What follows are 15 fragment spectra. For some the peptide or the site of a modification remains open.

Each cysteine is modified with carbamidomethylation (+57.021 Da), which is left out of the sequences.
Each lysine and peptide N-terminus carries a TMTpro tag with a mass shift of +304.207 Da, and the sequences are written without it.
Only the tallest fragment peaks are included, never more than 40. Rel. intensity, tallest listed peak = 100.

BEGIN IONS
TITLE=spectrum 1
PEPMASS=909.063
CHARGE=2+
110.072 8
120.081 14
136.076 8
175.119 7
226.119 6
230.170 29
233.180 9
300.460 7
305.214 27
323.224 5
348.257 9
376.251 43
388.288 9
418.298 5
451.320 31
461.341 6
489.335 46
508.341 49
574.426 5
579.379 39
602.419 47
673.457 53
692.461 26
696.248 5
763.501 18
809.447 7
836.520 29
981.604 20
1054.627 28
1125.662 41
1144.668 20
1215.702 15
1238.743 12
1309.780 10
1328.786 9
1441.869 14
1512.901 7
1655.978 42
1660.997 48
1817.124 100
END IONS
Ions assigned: 120.081: Imm-F; 136.076: Imm-Y; 305.214: cleaved tag; 348.257: a1; 376.251: b1; 451.320: y1; 461.341: a2; 489.335: b2; 508.341: y2; 574.426: a3; 579.379: y3; 602.419: b3; 673.457: b4; 692.461: y4; 763.501: y5; 836.520: b5; 981.604: y7; 1054.627: b7; 1125.662: b8; 1144.668: y8; 1215.702: y9; 1238.743: b9; 1309.780: b10; 1328.786: y10; 1441.869: y11; 1817.124: precursor
Suggested sequence: ALLAYAFALAGK
Certainty: 99%
Modified residues: only the fixed ones
Monoisotopic mass: 1816.1108 Da
Share of listed intensity explained: 79%
Protein's organism: Python bivittatus

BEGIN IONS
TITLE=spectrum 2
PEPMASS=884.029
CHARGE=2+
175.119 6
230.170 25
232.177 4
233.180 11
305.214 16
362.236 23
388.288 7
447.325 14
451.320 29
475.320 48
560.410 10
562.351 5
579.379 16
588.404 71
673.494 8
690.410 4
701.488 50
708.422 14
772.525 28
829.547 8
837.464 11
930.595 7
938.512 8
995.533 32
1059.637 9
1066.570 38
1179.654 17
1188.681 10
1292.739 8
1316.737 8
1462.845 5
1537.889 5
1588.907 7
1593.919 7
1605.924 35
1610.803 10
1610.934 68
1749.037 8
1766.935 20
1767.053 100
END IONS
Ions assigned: 305.214: cleaved tag; 362.236: b1; 447.325: a2; 451.320: y1; 475.320: b2; 560.410: a3; 562.351: y2-NH3; 579.379: y2; 588.404: b3; 673.494: a4; 690.410: y3-H2O; 701.488: b4; 708.422: y3; 772.525: b5; 829.547: b6; 837.464: y4; 930.595: b7; 938.512: y5; 995.533: y6; 1059.637: b8; 1066.570: y7; 1179.654: y8; 1188.681: b9; 1292.739: y9; 1316.737: b10; 1767.053: precursor
Suggested sequence: GLLIAGTEEQK
Certainty: 99%
Modified residues: only the fixed ones
Monoisotopic mass: 1766.0435 Da
Share of listed intensity explained: 73%
Protein's organism: Python bivittatus

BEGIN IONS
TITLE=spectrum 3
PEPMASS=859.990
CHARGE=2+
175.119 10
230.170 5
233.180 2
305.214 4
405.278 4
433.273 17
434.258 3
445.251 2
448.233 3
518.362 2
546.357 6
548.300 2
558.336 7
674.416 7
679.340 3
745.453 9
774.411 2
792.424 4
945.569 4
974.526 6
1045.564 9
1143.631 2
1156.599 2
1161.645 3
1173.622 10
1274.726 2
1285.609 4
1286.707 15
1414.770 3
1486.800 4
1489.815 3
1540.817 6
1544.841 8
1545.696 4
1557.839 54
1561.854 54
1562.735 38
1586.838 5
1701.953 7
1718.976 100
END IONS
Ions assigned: 175.119: y1; 305.214: cleaved tag; 405.278: a1; 433.273: b1; 445.251: y4; 518.362: a2; 546.357: b2; 558.336: y5; 674.416: b3; 745.453: b4; 774.411: y7; 945.569: b6; 974.526: y9; 1045.564: y10; 1143.631: b8-H2O; 1156.599: y11-NH3; 1161.645: b8; 1173.622: y11; 1274.726: b9; 1286.707: y12; 1718.976: precursor
Suggested sequence: QLQALSSELAQAR
Certainty: 99%
Modified residues: only the fixed ones
Monoisotopic mass: 1717.9647 Da
Share of listed intensity explained: 51%
Protein's organism: Python bivittatus

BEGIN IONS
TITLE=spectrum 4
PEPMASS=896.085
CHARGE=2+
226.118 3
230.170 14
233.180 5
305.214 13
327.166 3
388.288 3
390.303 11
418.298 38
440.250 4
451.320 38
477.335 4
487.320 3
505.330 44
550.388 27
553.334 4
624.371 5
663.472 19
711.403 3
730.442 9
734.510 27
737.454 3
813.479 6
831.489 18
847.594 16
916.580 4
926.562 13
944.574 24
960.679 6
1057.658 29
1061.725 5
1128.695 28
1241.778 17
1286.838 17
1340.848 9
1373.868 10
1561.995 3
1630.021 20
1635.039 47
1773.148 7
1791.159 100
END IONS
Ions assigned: 226.118: int. PQ; 305.214: cleaved tag; 327.166: int. PQT; 390.303: a1; 418.298: b1; 440.250: int. PQTL; 451.320: y1; 477.335: a2; 487.320: b2-H2O; 505.330: b2; 550.388: y2; 553.334: int. PQTLI; 624.371: int. PQTLIA; 663.472: y3; 730.442: b4; 734.510: y4; 813.479: b5-H2O; 831.489: b5; 847.594: y5; 916.580: a6; 926.562: b6-H2O; 944.574: b6; 960.679: y6; 1057.658: b7; 1061.725: y7; 1128.695: b8; 1241.778: b9; 1286.838: y9; 1340.848: b10; 1373.868: y10; 1791.159: precursor
Suggested sequence: LSPQTLIAIVK
Certainty: 99%
Modified residues: only the fixed ones
Monoisotopic mass: 1790.1527 Da
Share of listed intensity explained: 84%
Protein's organism: Python bivittatus

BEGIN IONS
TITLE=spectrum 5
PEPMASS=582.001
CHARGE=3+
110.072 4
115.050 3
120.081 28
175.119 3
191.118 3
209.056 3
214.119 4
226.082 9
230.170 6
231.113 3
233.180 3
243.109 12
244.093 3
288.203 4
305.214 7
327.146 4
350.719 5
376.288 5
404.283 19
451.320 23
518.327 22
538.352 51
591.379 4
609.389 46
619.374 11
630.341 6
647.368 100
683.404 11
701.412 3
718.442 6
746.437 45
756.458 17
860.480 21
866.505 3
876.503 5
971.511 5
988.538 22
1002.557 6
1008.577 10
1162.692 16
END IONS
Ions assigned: 120.081: Imm-F; 214.119: int. VN; 226.082: int. NE-H2O; 243.109: int. NQ; 244.093: int. NE; 305.214: cleaved tag; 376.288: a1; 404.283: b1; 451.320: y1; 518.327: b2; 538.352: y2; 591.379: y3-H2O; 609.389: y3; 619.374: a3; 630.341: b3-NH3; 647.368: b3; 718.442: a4; 746.437: b4; 756.458: y4; 860.480: b5; 866.505: y5-H2O; 971.511: b6-NH3; 988.538: b6
Suggested sequence: VNEVNQFASK
Certainty: 99%
Modified residues: only the fixed ones
Monoisotopic mass: 1742.9812 Da
Share of listed intensity explained: 84%
Protein's organism: Python bivittatus

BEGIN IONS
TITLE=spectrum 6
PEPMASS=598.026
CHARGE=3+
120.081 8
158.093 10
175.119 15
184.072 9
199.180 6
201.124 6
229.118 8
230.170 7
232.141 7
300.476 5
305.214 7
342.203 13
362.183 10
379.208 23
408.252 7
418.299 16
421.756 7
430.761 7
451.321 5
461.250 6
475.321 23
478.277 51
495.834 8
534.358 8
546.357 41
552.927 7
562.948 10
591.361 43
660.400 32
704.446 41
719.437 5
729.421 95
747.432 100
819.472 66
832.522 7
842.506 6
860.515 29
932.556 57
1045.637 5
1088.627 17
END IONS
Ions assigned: 120.081: Imm-F; 158.093: y1-NH3; 175.119: y1; 201.124: int. SL; 229.118: int. LD; 232.141: y2; 305.214: cleaved tag; 342.203: int. LLD; 362.183: y3-NH3; 379.208: y3; 418.299: b1; 461.250: y4-NH3; 475.321: b2; 478.277: y4; 546.357: b3; 591.361: y5; 660.400: b4; 704.446: y6; 719.437: a5; 729.421: b5-H2O; 747.432: b5; 819.472: y7; 832.522: a6; 842.506: b6-H2O; 860.515: b6; 932.556: y8; 1045.637: y9; 1088.627: b8
Suggested sequence: LGANSLLDLIVFGR
Certainty: 99%
Modified residues: only the fixed ones
Monoisotopic mass: 1791.0579 Da
Share of listed intensity explained: 90%
Protein's organism: Python bivittatus

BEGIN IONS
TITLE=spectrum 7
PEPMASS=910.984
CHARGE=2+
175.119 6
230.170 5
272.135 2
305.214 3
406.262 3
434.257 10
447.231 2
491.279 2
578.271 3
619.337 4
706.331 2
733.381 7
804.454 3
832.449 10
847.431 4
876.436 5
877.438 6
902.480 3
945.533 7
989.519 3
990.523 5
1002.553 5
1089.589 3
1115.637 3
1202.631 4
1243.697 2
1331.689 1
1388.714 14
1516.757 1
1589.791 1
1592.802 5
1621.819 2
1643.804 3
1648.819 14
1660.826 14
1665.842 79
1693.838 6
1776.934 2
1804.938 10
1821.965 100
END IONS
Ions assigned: 175.119: y1; 272.135: y2-NH3; 305.214: cleaved tag; 406.262: a1; 434.257: b1; 447.231: y4; 491.279: b2; 578.271: y5; 619.337: b3; 706.331: y6; 733.381: b4; 804.454: a5; 832.449: b5; 876.436: y8; 902.480: precursor-NH3++; 945.533: b6; 989.519: y9; 1002.553: b7; 1115.637: b8; 1202.631: y11; 1243.697: b9
Suggested sequence: EGQNVIGLQMGTNR
Certainty: 99%
Modified residues: only the fixed ones
Monoisotopic mass: 1819.9535 Da
Share of listed intensity explained: 24%
Protein's organism: Python bivittatus

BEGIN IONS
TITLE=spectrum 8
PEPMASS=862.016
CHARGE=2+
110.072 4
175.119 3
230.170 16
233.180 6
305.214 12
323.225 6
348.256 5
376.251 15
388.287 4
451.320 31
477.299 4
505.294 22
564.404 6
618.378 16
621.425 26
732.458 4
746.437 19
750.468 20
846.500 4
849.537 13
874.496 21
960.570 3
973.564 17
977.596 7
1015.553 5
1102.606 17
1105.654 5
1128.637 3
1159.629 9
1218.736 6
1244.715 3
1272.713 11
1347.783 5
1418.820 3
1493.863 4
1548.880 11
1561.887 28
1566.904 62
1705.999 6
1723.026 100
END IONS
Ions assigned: 305.214: cleaved tag; 348.256: a1; 376.251: b1; 451.320: y1; 477.299: a2; 505.294: b2; 564.404: y2; 618.378: b3; 621.425: y3; 732.458: y4-H2O; 746.437: b4; 750.468: y4; 846.500: a5; 849.537: y5; 874.496: b5; 960.570: y6-NH3; 973.564: b6; 977.596: y6; 1102.606: b7; 1105.654: y7; 1159.629: b8; 1218.736: y8; 1244.715: a9; 1272.713: b9; 1347.783: y9; 1723.026: precursor
Suggested sequence: AELQQVEGLK
Certainty: 99%
Modified residues: only the fixed ones
Monoisotopic mass: 1722.0173 Da
Share of listed intensity explained: 71%
Protein's organism: Python bivittatus

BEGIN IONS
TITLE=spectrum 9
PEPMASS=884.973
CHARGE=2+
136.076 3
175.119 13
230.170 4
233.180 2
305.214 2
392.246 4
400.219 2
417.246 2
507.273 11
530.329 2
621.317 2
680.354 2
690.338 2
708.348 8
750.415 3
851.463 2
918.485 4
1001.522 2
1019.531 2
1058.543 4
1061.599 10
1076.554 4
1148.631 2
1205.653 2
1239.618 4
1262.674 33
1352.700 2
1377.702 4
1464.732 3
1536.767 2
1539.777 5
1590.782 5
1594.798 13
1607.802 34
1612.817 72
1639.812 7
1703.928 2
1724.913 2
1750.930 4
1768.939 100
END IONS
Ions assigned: 136.076: Imm-Y; 175.119: y1; 305.214: cleaved tag; 392.246: b1; 400.219: y3-NH3; 417.246: y3; 507.273: b2; 530.329: y4; 621.317: b4; 680.354: y13-H2O++; 690.338: b5-H2O; 708.348: b5; 750.415: y6; 851.463: y7; 918.485: b7; 1001.522: b8-H2O; 1019.531: b8; 1058.543: b9-H2O; 1061.599: y9; 1076.554: b9; 1148.631: y10; 1205.653: y11; 1239.618: b10; 1262.674: y12; 1352.700: b11; 1377.702: y13; 1768.939: precursor
Suggested sequence: SDGGSPITGYILER
Certainty: 50%
Other contenders: SDGGSPITGYLIER (50%)
These differ only by I and L, which have the same mass.

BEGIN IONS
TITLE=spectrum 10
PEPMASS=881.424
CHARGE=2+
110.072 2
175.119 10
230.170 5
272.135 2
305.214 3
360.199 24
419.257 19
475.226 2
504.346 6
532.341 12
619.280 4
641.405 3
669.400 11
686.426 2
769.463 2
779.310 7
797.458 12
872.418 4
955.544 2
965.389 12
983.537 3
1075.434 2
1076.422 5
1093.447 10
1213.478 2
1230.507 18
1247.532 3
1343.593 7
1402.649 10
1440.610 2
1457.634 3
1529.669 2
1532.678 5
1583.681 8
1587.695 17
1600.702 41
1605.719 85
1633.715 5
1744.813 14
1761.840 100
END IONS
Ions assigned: 110.072: Imm-H; 175.119: y1; 272.135: y2-NH3; 305.214: cleaved tag; 360.199: y3; 419.257: b1; 475.226: y4; 504.346: a2; 532.341: b2; 619.280: y6; 641.405: a3; 669.400: b3; 769.463: a4; 779.310: y7; 797.458: b4; 872.418: precursor-H2O++; 955.544: a5; 965.389: y8; 983.537: b5; 1075.434: y9-H2O; 1076.422: y9-NH3; 1093.447: y9; 1213.478: y10-NH3; 1230.507: y10; 1343.593: y11; 1402.649: b9; 1761.840: precursor
Suggested sequence: NIHQWCGSDANR
Certainty: 99%
Modified residues: only the fixed ones
Monoisotopic mass: 1760.8337 Da
Share of listed intensity explained: 60%
Protein's organism: Python bivittatus

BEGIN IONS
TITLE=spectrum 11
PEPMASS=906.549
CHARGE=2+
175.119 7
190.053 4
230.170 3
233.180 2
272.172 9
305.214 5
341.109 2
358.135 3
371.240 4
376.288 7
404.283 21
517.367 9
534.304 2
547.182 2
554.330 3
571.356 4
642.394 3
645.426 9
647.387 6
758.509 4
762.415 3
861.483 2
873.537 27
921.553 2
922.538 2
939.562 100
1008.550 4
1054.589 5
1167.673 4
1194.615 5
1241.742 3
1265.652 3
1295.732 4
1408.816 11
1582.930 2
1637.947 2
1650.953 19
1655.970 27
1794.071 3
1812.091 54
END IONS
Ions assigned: 175.119: y1; 305.214: cleaved tag; 376.288: a1; 404.283: b1; 517.367: b2; 554.330: y5-NH3; 571.356: y5; 642.394: y6; 645.426: b3; 758.509: b4; 873.537: b5; 921.553: y9-H2O; 922.538: y9-NH3; 939.562: y9; 1054.589: y10; 1167.673: y11; 1241.742: b9; 1295.732: y12; 1408.816: y13; 1812.091: precursor
Suggested sequence: VLQLDPSLAPVVTR
Certainty: 99%
Modified residues: only the fixed ones
Monoisotopic mass: 1811.0841 Da
Share of listed intensity explained: 73%
Protein's organism: Python bivittatus

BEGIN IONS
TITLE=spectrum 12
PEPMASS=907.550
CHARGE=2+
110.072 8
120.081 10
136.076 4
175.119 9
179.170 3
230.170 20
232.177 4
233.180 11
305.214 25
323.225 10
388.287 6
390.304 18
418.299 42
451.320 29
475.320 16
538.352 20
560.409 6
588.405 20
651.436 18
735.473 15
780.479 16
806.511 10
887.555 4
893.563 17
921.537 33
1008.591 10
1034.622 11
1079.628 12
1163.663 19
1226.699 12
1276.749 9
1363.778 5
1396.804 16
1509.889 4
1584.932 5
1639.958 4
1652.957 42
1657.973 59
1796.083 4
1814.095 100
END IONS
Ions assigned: 120.081: Imm-F; 305.214: cleaved tag; 390.304: a1; 418.299: b1; 451.320: y1; 475.320: b2; 538.352: y2; 560.409: a3; 588.405: b3; 651.436: y3; 735.473: b4; 780.479: y4; 806.511: b5; 893.563: y5; 921.537: b6; 1008.591: y6; 1034.622: b7; 1079.628: y7; 1163.663: b8; 1226.699: y8; 1276.749: b9; 1363.778: b10; 1396.804: y10; 1814.095: precursor
Suggested sequence: IGLFADIELSK
Certainty: 99%
Modified residues: only the fixed ones
Monoisotopic mass: 1813.0846 Da
Share of listed intensity explained: 71%
Protein's organism: Python bivittatus

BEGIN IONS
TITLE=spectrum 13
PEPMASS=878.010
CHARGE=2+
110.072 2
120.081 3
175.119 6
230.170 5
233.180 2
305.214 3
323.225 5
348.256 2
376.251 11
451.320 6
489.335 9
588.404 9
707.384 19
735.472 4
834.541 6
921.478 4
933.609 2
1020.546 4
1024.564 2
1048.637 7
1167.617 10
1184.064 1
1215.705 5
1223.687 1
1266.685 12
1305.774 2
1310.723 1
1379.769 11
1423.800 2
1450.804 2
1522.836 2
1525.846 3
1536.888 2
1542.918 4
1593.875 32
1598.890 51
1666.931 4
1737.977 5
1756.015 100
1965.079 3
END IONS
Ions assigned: 120.081: Imm-F; 175.119: y1; 305.214: cleaved tag; 348.256: a1; 376.251: b1; 489.335: b2; 588.404: b3; 707.384: y6; 735.472: b4; 834.541: b5; 921.478: y8; 933.609: b6; 1020.546: y9; 1048.637: b7; 1167.617: y10; 1266.685: y11; 1305.774: b10; 1379.769: y12
Suggested sequence: AIVFVVDSVAFQR
Certainty: 99%
Modified residues: only the fixed ones
Monoisotopic mass: 1754.0051 Da
Share of listed intensity explained: 34%
Protein's organism: Python bivittatus

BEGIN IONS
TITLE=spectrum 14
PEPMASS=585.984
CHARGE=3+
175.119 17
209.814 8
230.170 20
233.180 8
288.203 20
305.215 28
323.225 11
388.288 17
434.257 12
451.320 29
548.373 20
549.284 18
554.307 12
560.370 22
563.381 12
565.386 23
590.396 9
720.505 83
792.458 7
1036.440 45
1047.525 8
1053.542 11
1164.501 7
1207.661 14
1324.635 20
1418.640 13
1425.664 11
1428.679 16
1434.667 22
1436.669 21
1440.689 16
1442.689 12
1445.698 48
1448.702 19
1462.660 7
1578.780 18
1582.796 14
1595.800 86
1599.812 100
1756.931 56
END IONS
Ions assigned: 305.215: cleaved tag; 434.257: b1; 451.320: y1; 549.284: b2; 590.396: y2-NH3; 720.505: y3; 1036.440: b6; 1207.661: y7
Suggested sequence: EDENEDLRK
Certainty: 95%
Modified residues: only the fixed ones
Monoisotopic mass: 1754.9296 Da
Share of listed intensity explained: 25%
Protein's organism: Python bivittatus

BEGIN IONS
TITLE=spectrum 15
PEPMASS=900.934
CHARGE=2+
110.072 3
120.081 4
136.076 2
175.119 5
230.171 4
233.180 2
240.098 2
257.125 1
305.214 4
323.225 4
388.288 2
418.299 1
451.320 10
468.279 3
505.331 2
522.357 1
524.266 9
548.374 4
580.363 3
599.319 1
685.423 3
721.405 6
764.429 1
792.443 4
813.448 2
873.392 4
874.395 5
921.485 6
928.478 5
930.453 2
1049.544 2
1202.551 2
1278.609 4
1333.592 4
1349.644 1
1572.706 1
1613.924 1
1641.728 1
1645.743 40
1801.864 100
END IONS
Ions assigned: 120.081: Imm-F; 136.076: Imm-Y; 175.119: y1; 305.214: cleaved tag; 468.279: b1; 524.266: y4; 599.319: b2; 813.448: b4; 873.392: y7; 928.478: b5; 1202.551: y10; 1333.592: y11
Suggested sequence: YMTLDSFDAMFR
Certainty: 99%
Modified residues: only the fixed ones
Monoisotopic mass: 1799.8547 Da
Share of listed intensity explained: 17%
Protein's organism: Python bivittatus

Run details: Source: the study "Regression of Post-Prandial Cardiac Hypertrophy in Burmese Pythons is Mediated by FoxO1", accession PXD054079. The sample was taken from Python bivittatus. Proteins were digested with trypsin. Spectra from Q Exactive HF-X. These are deconvoluted peaks, so an ion of higher charge, the precursor included, can appear at its 1+ m/z.